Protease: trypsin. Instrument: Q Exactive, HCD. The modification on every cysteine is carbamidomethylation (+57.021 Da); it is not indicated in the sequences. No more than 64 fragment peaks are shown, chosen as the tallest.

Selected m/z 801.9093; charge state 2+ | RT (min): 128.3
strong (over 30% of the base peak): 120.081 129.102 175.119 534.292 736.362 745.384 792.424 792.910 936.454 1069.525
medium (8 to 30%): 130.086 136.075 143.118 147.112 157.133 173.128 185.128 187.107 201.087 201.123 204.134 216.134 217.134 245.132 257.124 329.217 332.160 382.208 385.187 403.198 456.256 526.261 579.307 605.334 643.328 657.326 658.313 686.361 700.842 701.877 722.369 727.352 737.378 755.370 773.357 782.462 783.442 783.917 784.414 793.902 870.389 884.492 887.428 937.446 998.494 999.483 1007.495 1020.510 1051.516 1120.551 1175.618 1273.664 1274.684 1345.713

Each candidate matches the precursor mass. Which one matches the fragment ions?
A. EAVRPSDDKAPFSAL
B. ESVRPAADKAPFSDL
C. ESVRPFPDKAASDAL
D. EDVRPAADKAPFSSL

EAVRPSDDKAPFSAL, option A. The number of matched b and y ions is 13 for A, 2 for B, 4 for C and 2 for D.

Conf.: near certain
Ions assigned: 534.292 [y5], 605.334 [y6], 701.877 [y13²⁺], 737.378 [y14²⁺], 201.087 [b2], 456.256 [b4], 755.370 [b7], 870.389 [b8], 998.494 [b9], 1069.525 [b10], 657.326 [b12²⁺], 700.842 [b13²⁺], 736.362 [b14²⁺], 185.128 [y2-H2O], 643.328 [y12-H2O²⁺], 1051.516 [b10-H2O], 526.261 [b10-H2O²⁺], 727.352 [b14-H2O²⁺], 792.910 [prec-H2O²⁺], 332.160 [internal-PFS], 403.198 [internal-APFS], 120.081 [Imm-F]